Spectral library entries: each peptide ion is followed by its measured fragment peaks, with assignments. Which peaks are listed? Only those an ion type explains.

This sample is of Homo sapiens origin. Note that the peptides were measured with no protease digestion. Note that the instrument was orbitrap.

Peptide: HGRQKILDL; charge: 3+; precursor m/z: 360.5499
84.082	14 imm. K-NH3
86.097	100 imm. L/I
88.040	9 imm. D
110.072	45 imm. H
132.102	25 y(1)
214.130	3 internal-GR
247.131	6 y(2)
257.174	4 internal-RQ-CO
285.168	4 internal-RQ
304.175	6 b(5)++
607.346	6 b(5)
692.432	13 a(6)
702.419	13 b(6)-H2O
720.427	9 b(6)
805.518	6 a(7)
833.510	7 b(7)
948.543	12 b(8)
1079.637	4 parent
Certainty: secure

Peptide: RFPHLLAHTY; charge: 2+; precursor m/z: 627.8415
110.072	100 imm. H
136.076	20 imm. Y
181.108	13 internal-AH-CO
182.081	18 y(1)
209.104	16 internal-AH
239.114	14 internal-HT
283.130	16 y(2)
304.176	5 b(2)
382.735	5 b(6)++
402.178	24 y(3)-H2O
420.188	15 y(3)
473.215	5 y(4)-H2O
538.289	11 b(4)
623.381	6 a(5)
651.373	16 b(5)
736.461	12 a(6)
764.456	47 b(6)
835.494	94 b(7)
972.552	16 b(8)
1073.609	8 b(9)
Certainty: secure

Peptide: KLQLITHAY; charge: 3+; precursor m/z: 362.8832
84.045	6 imm. Q-NH3
84.082	18 imm. K-NH3
86.097	100 imm. L/I
110.072	33 imm. H
136.076	39 imm. Y
182.082	12 y(1)
209.104	7 internal-HA
239.114	30 internal-TH
242.150	6 internal-LQ
242.186	4 b(2)
292.141	3 internal-THA-H2O
310.151	14 internal-THA
352.240	5 b(3)-H2O
353.220	6 b(3)-NH3
370.246	13 b(3)
390.177	7 y(3)
455.337	4 a(4)
466.306	4 b(4)-NH3
483.329	16 b(4)
491.225	17 y(4)
604.311	3 y(5)
Certainty: secure

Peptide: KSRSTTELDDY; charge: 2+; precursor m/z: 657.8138
102.056	4 imm. E
136.076	56 imm. Y
182.082	66 y(1)
203.067	5 internal-DD-CO
231.062	19 internal-DD
279.099	9 y(2)-H2O
297.108	40 y(2)
344.145	12 internal-LDD
395.709	6 b(7)++
412.137	5 y(3)
443.734	3 b(8)-NH3++
501.257	5 b(9)-NH3++
558.275	5 b(10)-H2O++
558.764	4 b(10)-NH3++
643.355	9 b(6)-H2O
661.364	7 b(6)
762.416	6 a(7)
772.398	5 b(7)-H2O
773.381	15 b(7)-NH3
790.405	88 b(7)
875.502	9 a(8)
903.490	54 b(8)
1001.502	5 b(9)-NH3
1018.520	100 b(9)
1133.555	85 b(10)
1186.531	11 y(10)
1314.620	34 parent
Certainty: secure